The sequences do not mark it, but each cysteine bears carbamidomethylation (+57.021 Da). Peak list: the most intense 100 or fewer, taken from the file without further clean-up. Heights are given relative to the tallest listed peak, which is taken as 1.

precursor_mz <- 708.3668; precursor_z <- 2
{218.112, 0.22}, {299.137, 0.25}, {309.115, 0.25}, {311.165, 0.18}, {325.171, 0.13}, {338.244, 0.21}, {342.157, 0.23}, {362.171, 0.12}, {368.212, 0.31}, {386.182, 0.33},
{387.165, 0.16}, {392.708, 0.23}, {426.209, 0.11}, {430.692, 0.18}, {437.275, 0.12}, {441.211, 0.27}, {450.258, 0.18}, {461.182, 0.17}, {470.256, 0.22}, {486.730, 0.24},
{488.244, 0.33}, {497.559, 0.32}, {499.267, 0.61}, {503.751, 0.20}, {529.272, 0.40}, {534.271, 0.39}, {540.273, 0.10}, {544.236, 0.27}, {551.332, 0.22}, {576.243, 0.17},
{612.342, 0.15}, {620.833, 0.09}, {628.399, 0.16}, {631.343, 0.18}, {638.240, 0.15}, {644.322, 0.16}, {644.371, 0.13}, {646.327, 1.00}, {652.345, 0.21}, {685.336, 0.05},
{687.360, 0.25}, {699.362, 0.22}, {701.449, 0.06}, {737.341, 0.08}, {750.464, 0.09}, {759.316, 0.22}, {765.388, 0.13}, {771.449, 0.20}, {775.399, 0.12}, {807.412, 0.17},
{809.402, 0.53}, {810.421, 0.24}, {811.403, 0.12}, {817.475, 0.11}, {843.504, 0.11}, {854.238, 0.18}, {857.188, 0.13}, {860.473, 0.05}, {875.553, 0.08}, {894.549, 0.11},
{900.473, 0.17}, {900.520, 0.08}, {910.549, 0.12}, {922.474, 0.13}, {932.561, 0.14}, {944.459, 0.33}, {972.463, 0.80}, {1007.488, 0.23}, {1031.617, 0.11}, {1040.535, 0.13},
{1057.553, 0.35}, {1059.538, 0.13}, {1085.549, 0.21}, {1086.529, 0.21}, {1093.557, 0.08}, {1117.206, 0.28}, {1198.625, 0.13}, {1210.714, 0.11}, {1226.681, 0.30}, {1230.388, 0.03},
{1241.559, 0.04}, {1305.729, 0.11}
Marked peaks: b5 646.33, b7 972.46, b4 499.27, b6 809.40, b8-H2O++ 534.27, a8 1057.55, b3 386.18, b7++ 486.73, precursor-H2O++ 699.36, y3 218.11, b8 1085.55, b9 1198.63
What it could be:
- TFHIFYYLLAGA [99%]
Modifications: none | Molecular formula: C72H98N14O16 | Calculated mass: 1414.7285 Da | Precursor mass error: -6.7 ppm | Share of listed intensity explained: 30% | Backbone bonds with an ion: 7 of 11 | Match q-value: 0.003 | Source protein: Myosin-11 (Myh11, O08638) | Organism: Mus musculus | Observed mass: 1414.719 Da | Order not fixed by the main ion series: T1-H3, A10-A12

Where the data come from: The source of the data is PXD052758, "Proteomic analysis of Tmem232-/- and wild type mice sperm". The origin of the sample is Mus musculus. Experimental condition: material: sperm from caudal epididymis; time: 8 weeks old; multiplexed genotypes: Tmem232 knockout and wild type. Protease for the digest: trypsin. These spectra were measured on timsTOF Pro. Fragment peaks have been charge-reduced to 1+ wherever their charge could be determined.